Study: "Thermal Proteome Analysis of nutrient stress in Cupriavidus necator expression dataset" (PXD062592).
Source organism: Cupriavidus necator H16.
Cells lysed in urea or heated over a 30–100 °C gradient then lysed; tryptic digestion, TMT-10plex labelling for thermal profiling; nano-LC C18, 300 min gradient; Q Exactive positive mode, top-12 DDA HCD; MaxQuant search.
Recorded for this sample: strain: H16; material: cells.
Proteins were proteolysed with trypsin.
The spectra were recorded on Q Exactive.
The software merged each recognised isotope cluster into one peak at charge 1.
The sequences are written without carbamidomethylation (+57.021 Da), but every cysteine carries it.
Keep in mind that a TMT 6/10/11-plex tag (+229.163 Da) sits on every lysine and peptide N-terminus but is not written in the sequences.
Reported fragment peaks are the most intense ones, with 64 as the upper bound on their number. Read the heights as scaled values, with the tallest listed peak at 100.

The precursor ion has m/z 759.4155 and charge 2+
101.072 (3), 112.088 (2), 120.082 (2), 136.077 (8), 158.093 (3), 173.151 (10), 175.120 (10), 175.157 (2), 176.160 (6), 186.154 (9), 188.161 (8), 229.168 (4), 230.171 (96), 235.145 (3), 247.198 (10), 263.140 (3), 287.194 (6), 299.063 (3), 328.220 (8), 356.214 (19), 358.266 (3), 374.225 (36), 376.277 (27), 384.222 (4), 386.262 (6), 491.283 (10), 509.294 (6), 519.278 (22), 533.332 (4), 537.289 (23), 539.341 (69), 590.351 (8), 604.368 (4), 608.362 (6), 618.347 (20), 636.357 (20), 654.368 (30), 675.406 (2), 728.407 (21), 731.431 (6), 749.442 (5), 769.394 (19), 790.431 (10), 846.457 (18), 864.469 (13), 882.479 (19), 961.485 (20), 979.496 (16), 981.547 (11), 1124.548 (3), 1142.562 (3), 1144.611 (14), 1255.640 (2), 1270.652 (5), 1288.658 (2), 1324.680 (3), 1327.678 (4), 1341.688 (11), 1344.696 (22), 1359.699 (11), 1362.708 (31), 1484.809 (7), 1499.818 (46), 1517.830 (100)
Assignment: GVFAADGPQASLR (confidence 90%)
PTMs: only the fixed ones | Chemical formula: C64[13C]4H109N18[15N]O20 | Explained intensity: 29% | Bonds covered: 7 of 12 | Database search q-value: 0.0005 | Protein match: TAXI family TRAP transporter solute-binding subunit (H16_B2143, Q0JZ99) | Protein positions: 273-285 | Neutral mass: 1516.816 Da
Peaks accounted for: Imm-Q at 101.07; Imm-R-NH3 at 112.09; Imm-F at 120.08; y1-NH3 at 158.09; y1 at 175.12; intact tag at 230.17; b1 at 287.19; a2 at 358.27; b2 at 386.26; b3 at 533.33; b4 at 604.37; b5 at 675.41; y7 at 728.41; b6 at 790.43; parent at 1517.83